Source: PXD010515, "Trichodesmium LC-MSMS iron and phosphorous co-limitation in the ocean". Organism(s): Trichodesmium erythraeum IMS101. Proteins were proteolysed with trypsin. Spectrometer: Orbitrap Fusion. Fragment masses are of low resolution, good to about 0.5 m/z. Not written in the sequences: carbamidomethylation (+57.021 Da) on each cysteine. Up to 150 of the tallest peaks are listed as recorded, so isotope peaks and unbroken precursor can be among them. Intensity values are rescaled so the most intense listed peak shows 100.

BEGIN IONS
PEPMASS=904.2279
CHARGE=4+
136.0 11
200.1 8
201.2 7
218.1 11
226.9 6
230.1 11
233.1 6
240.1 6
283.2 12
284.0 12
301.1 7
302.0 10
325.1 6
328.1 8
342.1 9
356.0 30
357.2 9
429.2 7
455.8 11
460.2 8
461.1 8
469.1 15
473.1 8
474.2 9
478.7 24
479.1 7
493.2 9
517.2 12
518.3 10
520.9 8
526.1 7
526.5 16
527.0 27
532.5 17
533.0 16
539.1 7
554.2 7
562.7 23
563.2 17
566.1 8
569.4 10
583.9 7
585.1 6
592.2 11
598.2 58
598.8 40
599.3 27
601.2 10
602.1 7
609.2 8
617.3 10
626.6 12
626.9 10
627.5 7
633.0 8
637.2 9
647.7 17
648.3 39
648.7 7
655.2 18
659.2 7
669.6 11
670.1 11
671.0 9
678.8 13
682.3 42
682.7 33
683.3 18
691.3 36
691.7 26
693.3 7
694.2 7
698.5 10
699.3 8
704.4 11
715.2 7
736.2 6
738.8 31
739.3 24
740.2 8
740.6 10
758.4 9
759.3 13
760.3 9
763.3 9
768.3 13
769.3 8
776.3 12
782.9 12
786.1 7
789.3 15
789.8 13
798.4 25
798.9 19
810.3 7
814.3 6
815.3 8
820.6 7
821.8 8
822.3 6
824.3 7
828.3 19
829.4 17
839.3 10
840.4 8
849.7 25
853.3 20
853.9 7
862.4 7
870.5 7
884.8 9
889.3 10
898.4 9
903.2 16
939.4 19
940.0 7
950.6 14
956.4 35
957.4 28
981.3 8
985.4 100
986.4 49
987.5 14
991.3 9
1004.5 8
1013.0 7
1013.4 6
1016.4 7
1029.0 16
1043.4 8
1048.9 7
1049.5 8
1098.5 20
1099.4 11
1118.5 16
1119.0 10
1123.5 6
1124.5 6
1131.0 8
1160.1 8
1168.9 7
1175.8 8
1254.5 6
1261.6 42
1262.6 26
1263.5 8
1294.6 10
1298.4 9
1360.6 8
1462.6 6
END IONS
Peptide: AGAGVVHHVQPAAVSITQATEAGTVYLPEEIGEIAK (very strong)
Molecular formula: C160H257N43O52
Theoretical neutral mass: 3612.8788 Da
Error: +1.0 ppm
From protein: L-threonine aldolase (Tery_1646, Q115A4)
Position in protein: 124-159
Observed mass: 3612.882 Da
Residues whose order the peaks leave open: A1-V5, V6-H7, H8-V9, P11-A12, I16-T17, T20-E21, A22-T24, P28-E29, E30-I31, E33-I34, A35-K36
Fragment ions:
136.0,immonium Y
218.1,y2
328.1,a5
356.0,b5
357.2,b5 iso1
460.2,y4
478.7,b10^2
493.2,y9^2
517.2,y5
562.7,b12^2
592.2,b7
598.2,b13^2
648.3,b14^2
691.3,b15^2
759.3,y7
798.4,b17^2
810.3,b9-H2O
828.3,b9
862.4,b18^2
898.4,b19^2
939.4,b10-NH3 or b20-H2O^2
956.4,b10
985.4,y9
986.4,y9 iso1
1013.0,b21^2
1098.5,y10
1099.4,y10 iso1
1118.5,b24-H2O^2
1124.5,b12
1261.6,y11
1262.6,y11 iso1
1294.6,b14
1360.6,y12